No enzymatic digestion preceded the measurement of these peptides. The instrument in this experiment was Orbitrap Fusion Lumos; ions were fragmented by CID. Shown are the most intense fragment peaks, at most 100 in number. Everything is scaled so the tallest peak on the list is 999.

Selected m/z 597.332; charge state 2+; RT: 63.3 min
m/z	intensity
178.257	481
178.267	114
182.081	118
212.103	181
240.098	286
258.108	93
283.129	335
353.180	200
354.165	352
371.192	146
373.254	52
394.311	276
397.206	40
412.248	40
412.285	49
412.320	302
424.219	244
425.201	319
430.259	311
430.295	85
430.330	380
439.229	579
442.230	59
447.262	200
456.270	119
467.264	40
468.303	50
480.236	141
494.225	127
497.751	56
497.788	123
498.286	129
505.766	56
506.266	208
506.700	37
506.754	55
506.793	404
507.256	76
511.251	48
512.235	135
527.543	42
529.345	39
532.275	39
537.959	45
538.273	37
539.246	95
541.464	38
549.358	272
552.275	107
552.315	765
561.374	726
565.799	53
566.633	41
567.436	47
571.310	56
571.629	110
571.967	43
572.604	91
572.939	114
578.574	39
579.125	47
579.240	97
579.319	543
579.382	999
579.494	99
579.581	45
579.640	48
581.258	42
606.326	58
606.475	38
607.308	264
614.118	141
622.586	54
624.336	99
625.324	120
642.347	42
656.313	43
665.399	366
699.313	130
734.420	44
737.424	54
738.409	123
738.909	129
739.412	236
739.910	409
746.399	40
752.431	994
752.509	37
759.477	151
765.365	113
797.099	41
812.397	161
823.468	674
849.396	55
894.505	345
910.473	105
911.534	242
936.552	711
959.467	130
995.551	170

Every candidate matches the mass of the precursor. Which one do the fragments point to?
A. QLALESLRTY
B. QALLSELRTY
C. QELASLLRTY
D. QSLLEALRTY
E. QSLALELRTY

The answer is C. Matched ions (b and y): 8 for A, 9 for B, 15 for C, 9 for D and 8 for E.

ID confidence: secure, 99%
Annotation:
182.08  y1
283.13  y2
439.23  y3
552.32  y4
665.40  y5
752.43  y6
823.47  y7
936.55  y8
258.11  b2
371.19  b3
442.23  b4
642.35  b6
911.53  b8
456.27  b8++
506.79  b9++
734.42  y6-H2O
240.10  b2-H2O
353.18  b3-H2O
354.17  b3-NH3
424.22  b4-H2O
425.20  b4-NH3
511.25  b5-H2O
512.24  b5-NH3
624.34  b6-H2O
625.32  b6-NH3
737.42  b7-H2O
738.41  b7-NH3
894.51  b8-NH3
447.26  b8-H2O++
995.55  b9-NH3
497.79  b9-H2O++
498.29  b9-H2O++ isotope